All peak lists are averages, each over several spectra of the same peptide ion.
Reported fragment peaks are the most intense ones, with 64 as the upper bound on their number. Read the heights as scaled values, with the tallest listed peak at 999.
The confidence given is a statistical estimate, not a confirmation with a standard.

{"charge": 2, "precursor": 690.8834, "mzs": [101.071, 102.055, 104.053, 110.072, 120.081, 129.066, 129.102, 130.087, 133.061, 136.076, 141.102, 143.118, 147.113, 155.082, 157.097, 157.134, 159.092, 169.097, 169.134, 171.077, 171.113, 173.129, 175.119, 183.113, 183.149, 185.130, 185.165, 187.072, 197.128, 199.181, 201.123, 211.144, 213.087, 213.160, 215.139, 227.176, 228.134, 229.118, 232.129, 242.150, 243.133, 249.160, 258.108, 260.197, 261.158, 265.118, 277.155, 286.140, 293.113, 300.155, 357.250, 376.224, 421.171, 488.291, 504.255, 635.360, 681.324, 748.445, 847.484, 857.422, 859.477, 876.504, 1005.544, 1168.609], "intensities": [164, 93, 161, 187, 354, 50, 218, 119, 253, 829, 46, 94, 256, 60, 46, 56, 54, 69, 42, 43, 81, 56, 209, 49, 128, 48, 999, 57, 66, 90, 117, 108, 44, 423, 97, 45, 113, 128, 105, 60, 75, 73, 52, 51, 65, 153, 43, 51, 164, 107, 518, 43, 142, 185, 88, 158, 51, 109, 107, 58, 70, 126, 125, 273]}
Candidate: VIYEQIFMPIK (confidence 99%)
Mods: none | Share of listed intensity explained: 69% | Bond coverage: 9 of 10
Labelled peaks: immonium Q 101.071; immonium E 102.055; immonium M 104.053; immonium F 120.081; y1-18 129.102; y1-17 130.087; immonium Y 136.076; y1 147.113; internal PI-28 183.149; a2 185.165; internal PI 211.144; b2 213.160; internal QI 242.150; internal IY-28 249.160; internal EQ 258.108; y2 260.197; internal IF 261.158; internal YE-28 265.118; internal IY 277.155; internal YE 293.113; y3 357.250; b3 376.224; internal YEQ 421.171; y4 488.291; y5 635.360; y6 748.445; y7-17 859.477; y7 876.504; y8 1005.544; y9 1168.609

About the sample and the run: The analysed material came from Escherichia coli. Fragmented using HCD.